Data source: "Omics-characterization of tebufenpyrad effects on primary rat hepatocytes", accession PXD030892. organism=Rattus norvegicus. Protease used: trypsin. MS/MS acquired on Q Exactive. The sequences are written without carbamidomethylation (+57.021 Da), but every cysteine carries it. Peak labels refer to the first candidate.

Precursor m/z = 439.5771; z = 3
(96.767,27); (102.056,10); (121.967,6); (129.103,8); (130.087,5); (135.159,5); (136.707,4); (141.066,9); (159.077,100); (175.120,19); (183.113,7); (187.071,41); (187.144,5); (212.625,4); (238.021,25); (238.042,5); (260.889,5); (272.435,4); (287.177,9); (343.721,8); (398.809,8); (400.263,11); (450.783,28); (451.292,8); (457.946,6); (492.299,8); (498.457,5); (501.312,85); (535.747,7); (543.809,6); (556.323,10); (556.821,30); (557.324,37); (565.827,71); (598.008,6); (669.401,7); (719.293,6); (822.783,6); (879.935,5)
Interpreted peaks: y1 +R at 175.120, y4++ +ELR at 287.177, y5++ +L at 343.721, y6++ +L at 400.263, y7++ +T at 450.783, y8++ +T at 501.312, y9++ +E at 565.827, b2 +DA at 187.071, y4-NH3 at 556.323, y5-NH3 at 669.401, y8-H2O++ at 492.299, y9-H2O++ at 556.821, y9-NH3++ at 557.324, a2 at 159.077, Imm-E at 102.056
Top candidate: DAETTLLELRR
Chance of being right: 99%
Formula: C55H97N17O20 | Precursor mass error: -0.1 ppm | Share of listed intensity explained: 72% | Backbone bonds with an ion: 7 of 10 | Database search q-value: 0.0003 | From protein: Keratin, type I cytoskeletal 18 (Krt18, Q5BJY9) | Species: Rattus norvegicus | Observed mass: 1315.709 Da